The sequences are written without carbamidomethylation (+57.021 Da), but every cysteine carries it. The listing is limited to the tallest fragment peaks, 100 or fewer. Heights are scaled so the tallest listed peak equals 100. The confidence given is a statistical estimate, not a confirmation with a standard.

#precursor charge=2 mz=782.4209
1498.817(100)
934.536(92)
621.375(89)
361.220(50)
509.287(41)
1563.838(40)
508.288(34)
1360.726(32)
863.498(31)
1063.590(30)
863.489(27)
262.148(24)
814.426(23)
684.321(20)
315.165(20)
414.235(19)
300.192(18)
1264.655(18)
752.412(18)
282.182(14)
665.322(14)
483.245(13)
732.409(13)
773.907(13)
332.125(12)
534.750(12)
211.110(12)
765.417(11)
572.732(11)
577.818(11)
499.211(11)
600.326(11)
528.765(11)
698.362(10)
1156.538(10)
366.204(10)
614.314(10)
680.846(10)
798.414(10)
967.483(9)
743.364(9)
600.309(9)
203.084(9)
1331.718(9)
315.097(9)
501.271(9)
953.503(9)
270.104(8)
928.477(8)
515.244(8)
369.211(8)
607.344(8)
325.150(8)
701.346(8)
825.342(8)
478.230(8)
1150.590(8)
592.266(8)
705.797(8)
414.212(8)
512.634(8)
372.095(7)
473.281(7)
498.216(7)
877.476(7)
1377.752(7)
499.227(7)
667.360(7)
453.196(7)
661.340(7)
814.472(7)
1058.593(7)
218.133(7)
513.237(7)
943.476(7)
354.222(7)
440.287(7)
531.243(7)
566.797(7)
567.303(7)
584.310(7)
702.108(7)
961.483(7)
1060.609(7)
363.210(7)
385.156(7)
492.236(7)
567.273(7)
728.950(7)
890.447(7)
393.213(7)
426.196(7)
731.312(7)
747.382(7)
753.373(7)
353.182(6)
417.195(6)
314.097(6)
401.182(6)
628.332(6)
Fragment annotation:
mz,ion
262.15,y2
282.18,b3-H2O
300.19,b3
315.17,int SLN
361.22,y3
414.24,b4
501.27,b5
508.29,y4
566.80,y10-H2O++
567.30,y10-NH3++
621.38,y5
684.32,b7-NH3
701.35,b7
732.41,y6-H2O
773.91,p-NH3++
814.43,b8
863.50,y7
934.54,y8
943.48,b9
1063.59,y9
1264.66,y11
1360.73,y12-NH3
1377.75,y12
1563.84,p
Proposed sequence: VSLNSEALELFVSR
Probability: 0.99
Alternative assignments: -
Calculated monoisotopic mass: 1562.8304 Da
Mass error: -2.0 ppm
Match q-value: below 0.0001
Observed mass: 1562.827 Da
Residues the ladder does not order: V1-S2, S13-R14

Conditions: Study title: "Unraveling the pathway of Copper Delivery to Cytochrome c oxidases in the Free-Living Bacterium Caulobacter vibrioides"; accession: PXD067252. This one is from Caulobacter vibrioides NA1000. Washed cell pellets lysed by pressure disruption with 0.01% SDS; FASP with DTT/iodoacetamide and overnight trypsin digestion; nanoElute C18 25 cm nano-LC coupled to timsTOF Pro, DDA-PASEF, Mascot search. Sample details: strain: NA1000; material: whole cells. For digestion, trypsin was used. MS instrument: timsTOF Pro.